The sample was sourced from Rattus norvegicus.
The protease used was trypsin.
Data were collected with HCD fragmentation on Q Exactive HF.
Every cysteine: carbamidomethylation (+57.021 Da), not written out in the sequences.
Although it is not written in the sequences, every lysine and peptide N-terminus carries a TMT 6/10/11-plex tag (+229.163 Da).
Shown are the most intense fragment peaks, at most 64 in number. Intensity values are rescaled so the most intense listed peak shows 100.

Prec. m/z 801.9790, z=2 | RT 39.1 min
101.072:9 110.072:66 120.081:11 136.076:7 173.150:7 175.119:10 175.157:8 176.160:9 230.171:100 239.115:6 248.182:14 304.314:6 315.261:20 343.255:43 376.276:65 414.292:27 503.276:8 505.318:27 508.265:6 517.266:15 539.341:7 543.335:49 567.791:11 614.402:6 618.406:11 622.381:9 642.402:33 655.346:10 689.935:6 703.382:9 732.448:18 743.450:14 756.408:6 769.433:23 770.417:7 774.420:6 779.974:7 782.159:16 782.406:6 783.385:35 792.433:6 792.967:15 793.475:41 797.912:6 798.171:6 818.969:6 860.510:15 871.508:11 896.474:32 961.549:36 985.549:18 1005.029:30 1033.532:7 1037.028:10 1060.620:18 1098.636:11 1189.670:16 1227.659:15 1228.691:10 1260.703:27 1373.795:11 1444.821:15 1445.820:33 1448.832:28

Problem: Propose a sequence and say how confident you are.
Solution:
1. LAEVTQNIEK (confidence 99%)

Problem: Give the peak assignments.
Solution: 376.276 = y1+, 505.318 = y2+, 618.406 = y3+, 732.448 = y4+, 860.510 = y5+, 961.549 = y6+, 1060.620 = y7+, 1189.670 = y8+, 1260.703 = y9+, 343.255 = b1+, 414.292 = b2+, 543.335 = b3+, 642.402 = b4+, 743.450 = b5+, 871.508 = b6+, 985.549 = b7+, 1098.636 = b8+, 315.261 = a1+, 792.967 = prec-H2O++, 101.072 = Q immonium, 230.171 = intact tag

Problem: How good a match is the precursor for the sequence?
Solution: Error +2.5 ppm vs. calculated m/z 801.9770.

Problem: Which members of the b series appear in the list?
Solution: b1, b2, b3, b4, b5, b6, b7 and b8.

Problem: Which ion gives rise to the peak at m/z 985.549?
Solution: Assignment for m/z 985.549: b7+, i.e. the first 7 residues (LAEVTQN), charge 1+.

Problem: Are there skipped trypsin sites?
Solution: No.